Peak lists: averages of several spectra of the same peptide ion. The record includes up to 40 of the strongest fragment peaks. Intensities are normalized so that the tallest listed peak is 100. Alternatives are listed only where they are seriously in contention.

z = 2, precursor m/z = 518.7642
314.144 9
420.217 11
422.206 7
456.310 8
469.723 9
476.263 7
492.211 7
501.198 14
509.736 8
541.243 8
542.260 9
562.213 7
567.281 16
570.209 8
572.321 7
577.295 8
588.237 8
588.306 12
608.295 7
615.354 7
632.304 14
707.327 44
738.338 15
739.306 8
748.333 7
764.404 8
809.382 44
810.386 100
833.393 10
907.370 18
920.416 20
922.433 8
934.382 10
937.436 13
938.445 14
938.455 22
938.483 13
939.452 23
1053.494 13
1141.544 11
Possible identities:
- VQAGNFSWK, probability 0.99
Mods: none
Chemical formula: C48H69N13O13
Backbone bonds with an ion: 5 of 8
Order taken from the database: G4-N5, S7-K9
Labelled peaks: y3 at 420.217, y4 at 567.281, y6 at 738.338, y7 at 809.382, y8-NH3 at 920.416, y8 at 937.436, y8 M+1 at 938.445

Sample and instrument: Origin (species): Zea mays. Fragmentation method: CID.